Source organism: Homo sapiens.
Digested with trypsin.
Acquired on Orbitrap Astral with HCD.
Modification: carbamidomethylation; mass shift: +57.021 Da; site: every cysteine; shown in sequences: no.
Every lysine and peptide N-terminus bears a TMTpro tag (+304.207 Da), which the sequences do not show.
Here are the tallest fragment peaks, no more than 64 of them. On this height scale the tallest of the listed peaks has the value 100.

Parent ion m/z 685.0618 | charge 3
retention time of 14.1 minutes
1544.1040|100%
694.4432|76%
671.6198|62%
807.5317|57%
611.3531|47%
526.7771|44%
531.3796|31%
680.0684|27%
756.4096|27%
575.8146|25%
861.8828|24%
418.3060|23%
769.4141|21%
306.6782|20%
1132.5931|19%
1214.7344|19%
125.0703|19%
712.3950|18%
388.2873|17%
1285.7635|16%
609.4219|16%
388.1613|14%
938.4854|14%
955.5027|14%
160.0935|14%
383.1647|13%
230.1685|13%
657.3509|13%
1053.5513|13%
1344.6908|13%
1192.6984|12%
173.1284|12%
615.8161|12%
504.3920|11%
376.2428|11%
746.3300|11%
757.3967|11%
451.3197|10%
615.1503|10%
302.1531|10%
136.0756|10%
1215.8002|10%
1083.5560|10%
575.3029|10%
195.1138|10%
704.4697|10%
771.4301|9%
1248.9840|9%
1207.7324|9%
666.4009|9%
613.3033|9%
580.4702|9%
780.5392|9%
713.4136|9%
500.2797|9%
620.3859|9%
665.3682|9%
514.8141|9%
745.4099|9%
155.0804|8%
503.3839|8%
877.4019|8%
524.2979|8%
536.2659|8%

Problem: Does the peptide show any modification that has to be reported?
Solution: No, none to report.

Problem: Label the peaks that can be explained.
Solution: 451.3197 = y1 +K; 611.3531 = y2 +C; 712.3950 = y3 +T; 769.4141 = y4 +G; 955.5027 = y5 +W; 526.7771 = y6^2 +P; 575.3029 = y7^2 +P; 418.3060 = b1 +L; 531.3796 = b2 +I; 694.4432 = b3 +Y; 807.5317 = b4 +L; 938.4854 = y5-17; 1132.5931 = y7-17; 503.3839 = a2; 136.0756 = imm(Y)

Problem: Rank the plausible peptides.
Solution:
1. LIYLPPPWGTCK (high)

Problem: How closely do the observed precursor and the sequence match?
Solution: Against the calculated m/z of 685.0649, the error is -4.5 ppm.

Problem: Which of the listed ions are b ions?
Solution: b1, b2, b3 and b4.